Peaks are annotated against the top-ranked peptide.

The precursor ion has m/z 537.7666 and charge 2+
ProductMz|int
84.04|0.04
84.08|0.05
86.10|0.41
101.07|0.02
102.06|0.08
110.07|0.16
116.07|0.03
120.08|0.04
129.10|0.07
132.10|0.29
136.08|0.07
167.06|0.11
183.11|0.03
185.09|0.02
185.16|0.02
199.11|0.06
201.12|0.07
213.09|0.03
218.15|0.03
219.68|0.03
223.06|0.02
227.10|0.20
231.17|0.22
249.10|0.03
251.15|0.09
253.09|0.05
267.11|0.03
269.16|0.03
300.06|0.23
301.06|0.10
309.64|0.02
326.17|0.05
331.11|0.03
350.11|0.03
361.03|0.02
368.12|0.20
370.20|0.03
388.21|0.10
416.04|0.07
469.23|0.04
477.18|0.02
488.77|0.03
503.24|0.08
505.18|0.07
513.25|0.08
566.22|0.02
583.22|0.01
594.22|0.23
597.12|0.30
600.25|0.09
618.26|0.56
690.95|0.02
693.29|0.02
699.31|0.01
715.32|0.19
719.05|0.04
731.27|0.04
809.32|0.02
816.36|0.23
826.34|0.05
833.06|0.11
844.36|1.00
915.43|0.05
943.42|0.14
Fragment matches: {"132.10": "y1+ +L", "231.17": "y2+ +V", "251.15": "b2+ +LH", "388.21": "b3+ +H", "503.24": "b4+ +D", "618.26": "b5+ +D", "309.64": "b5++", "715.32": "b6+ +P", "844.36": "b7+ +E", "943.42": "b8+ +V", "370.20": "b3-H2O+", "600.25": "b5-H2O+", "826.34": "b7-H2O+", "816.36": "a7+", "915.43": "a8+", "185.09": "int DP-CO", "199.11": "int PE-CO", "213.09": "int DP", "227.10": "int PE", "253.09": "int HD", "326.17": "int PEV", "368.12": "int HDD", "505.18": "int HHDD", "84.04": "E-H2O immonium", "86.10": "L/I immonium", "102.06": "E immonium", "110.07": "H immonium"}
Possible identities: {"LHHDDPEVL": "99%"}
Formula: C47H71N13O16
Monoisotopic mass: 1073.5142 Da
Bond coverage: 7 of 8
Neutral mass: 1073.519 Da
Residues the ladder does not order: L1-H2

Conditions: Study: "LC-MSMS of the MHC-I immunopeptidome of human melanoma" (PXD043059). The sample was taken from Homo sapiens. Sample details: extract: MHC class I immunoprecipitated peptides. Note that the peptides were measured with no protease digestion. Spectra from orbitrap.